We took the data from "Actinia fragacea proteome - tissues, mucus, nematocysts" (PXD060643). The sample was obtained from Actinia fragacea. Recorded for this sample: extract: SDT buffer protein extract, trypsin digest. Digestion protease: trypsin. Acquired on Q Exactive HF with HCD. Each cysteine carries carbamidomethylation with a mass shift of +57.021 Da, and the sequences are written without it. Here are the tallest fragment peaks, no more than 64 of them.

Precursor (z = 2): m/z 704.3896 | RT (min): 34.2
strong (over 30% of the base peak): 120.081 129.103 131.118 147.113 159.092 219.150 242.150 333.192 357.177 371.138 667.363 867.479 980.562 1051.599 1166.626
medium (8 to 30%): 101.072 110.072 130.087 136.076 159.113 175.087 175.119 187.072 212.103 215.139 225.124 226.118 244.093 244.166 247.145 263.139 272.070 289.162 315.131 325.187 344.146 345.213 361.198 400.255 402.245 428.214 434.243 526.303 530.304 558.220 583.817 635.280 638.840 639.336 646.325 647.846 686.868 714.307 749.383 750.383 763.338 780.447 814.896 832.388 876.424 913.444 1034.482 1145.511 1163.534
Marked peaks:
  175.119 y1 +R
  289.162 y2 +N
  402.245 y3 +L
  530.304 y4 +Q
  667.363 y5 +H
  780.447 y6 +L
  867.479 y7 +S
  434.243 y7(2+)
  980.562 y8 +L
  1051.599 y9 +A
  526.303 y9(2+)
  1166.626 y10 +D
  583.817 y10(2+)
  647.846 y11(2+) +Q
  242.150 b2 +LQ
  357.177 b3 +D
  428.214 b4 +A
  638.840 y11-H2O(2+)
  639.336 y11-NH3(2+)
  225.124 b2-NH3
  187.072 DA internal
  244.093 QD internal
  315.131 QDA internal
  101.072 Imm-Q
  110.072 Imm-H
Peptide call: LQDALSLHQLNR (99%)
Monoisotopic mass: 1406.7630 Da
Error: +1.2 ppm
Bonds covered: 11 of 11
Protein match: Spectrin beta chain (LOC116290061, A0A6P8HCV3)
Measured neutral mass: 1406.765 Da